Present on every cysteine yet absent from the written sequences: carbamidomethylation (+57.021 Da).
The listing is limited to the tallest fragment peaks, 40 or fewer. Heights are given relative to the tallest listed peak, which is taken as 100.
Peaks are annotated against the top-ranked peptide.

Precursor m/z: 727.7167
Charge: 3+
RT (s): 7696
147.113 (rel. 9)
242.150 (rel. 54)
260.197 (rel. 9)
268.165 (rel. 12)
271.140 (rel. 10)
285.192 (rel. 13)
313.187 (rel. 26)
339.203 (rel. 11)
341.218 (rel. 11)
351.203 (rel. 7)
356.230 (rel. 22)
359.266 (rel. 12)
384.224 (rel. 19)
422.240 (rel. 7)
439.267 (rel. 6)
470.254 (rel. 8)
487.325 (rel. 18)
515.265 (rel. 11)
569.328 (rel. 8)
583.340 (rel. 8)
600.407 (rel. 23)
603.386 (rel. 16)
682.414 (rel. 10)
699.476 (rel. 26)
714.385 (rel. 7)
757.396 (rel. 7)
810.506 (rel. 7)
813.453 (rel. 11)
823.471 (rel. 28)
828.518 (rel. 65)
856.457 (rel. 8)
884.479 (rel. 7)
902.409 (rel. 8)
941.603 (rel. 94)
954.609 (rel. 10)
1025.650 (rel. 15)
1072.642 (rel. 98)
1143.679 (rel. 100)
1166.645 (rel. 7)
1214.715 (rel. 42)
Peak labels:
y1 +K	147.113
y3 +IV	359.266
y5 +PF	603.386
y7 +GY	823.471
y10 +ETL	1166.645
b8	902.409
Interpretation: ESTDIDK[Acetyl]AIETLGYPFIVK (confidence 0.25); alternatively [Acetyl]-ESTDIDKAIETLGYPFIVK (confidence 0.10); alternatively something else (confidence 0.65)
The peaks do not settle the modification site.
Precursor neutral mass: 2180.128 Da

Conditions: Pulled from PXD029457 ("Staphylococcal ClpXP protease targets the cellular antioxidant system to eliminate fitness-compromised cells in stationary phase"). Sample: Staphylococcus aureus. Protease used: trypsin. Note that the instrument was Orbitrap Fusion Lumos.